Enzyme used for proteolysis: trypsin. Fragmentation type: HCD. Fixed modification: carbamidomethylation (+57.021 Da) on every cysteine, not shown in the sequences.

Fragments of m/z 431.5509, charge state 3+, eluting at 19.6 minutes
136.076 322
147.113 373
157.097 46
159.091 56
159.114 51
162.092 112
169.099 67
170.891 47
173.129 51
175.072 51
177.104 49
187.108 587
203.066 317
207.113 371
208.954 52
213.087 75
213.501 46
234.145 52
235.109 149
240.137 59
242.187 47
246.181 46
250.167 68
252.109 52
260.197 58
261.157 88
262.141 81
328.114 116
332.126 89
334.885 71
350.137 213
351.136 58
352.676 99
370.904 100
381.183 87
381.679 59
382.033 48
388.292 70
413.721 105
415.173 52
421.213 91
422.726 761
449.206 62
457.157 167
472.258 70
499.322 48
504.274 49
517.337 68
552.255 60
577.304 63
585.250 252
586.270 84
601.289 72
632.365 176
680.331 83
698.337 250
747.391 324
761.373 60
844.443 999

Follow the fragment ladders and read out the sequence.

The precursor ion (m/z 431.5509, charge 3+) has a neutral mass of 1291.631 Da.

With water plus a proton (19.018) as the starting point, the y ladder from the C-terminus reads:
y1 147.113: +128.095 = K
y2 260.197: +113.084 = L/I
y3 388.292: +128.095 = K
y4 517.337: +129.045 = E
y5 632.365: +115.028 = D
y6 747.391: +115.026 = D
y7 844.443: +97.052 = P
Beyond the last y ion, up to the whole peptide (MH+): 448.20 = an unread stretch

Stepping through the b ions from the N-terminus, beginning from a proton (1.007):
b2 235.109: +234.102 = possibly A + Y, or F + S, or H + P
b3 350.137: +115.028 = D
b4 449.206: +99.069 = V

These steps get as far as [234.102 Da]DVPDDEKLK, leaving the gaps open. Mass does not tell L from I, so L stands for either.

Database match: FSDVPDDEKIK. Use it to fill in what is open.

FS accounts for the 234.102 gap (calc. 234.100).
Calculated mass 1291.630 Da; observed 1291.631 Da.

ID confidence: 99%
Assignments:
147.11  y1
175.07  int. SD-CO
203.07  int. SD
207.11  a2
213.09  int. PD
235.11  b2
242.19  y2-H2O
250.17  y4-H2O++
260.20  y2
328.11  int. PDD
332.13  b3-H2O
350.14  b3
388.29  y3
413.72  y7-H2O++
421.21  a4
422.73  y7++
449.21  b4
457.16  int. PDDE
472.26  y8++
499.32  y4-H2O
517.34  y4
585.25  int. PDDEK
632.37  y5
698.34  int. PDDEKI
747.39  y6
844.44  y7